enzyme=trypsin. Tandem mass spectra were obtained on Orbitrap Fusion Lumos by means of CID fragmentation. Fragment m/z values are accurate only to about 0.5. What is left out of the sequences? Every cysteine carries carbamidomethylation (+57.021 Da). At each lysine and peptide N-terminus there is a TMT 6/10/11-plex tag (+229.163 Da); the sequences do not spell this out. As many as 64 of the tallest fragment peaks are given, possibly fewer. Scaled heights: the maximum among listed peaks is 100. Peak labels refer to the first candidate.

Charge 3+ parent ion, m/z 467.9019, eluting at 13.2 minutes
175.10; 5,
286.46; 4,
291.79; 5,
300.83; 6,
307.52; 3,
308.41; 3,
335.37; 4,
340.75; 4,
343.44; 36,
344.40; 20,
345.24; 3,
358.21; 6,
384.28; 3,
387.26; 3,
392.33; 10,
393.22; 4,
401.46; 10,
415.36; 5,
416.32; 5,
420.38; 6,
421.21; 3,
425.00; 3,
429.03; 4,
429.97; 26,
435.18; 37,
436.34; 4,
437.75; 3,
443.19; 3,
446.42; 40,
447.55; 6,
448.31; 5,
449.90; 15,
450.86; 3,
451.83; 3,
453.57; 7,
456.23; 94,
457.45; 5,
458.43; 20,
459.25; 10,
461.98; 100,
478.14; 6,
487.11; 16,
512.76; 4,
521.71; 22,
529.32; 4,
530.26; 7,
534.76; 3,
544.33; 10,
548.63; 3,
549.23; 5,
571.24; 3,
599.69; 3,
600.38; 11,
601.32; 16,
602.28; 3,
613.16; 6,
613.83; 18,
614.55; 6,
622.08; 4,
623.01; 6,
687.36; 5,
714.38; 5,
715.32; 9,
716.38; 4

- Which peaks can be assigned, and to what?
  {"175.10": "y1 +R", "343.44": "y3 +PA", "544.33": "y6 +GGS", "601.32": "y7 +G", "715.32": "y8 +N", "600.38": "b4", "687.36": "b5 +S", "401.46": "b6 2+ +N", "429.97": "b7 2+ +G", "458.43": "b8 2+ +G", "392.33": "b6-H2O 2+", "487.11": "y5 or b9 2+", "461.98": "p-H2O 3+", "602.28": "y7 M+1", "716.38": "y8 M+1"}

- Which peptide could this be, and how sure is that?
  DPSASNGGGSPAR
Conf.: confident, 99%

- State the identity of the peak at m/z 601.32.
  Peak at m/z 601.32, assigned y7: the last 7 residues (GGGSPAR), charge 1+.

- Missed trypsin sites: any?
  There are none.

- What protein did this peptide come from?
  Vinexin (SORBS3, O60504), residues 364 to 376.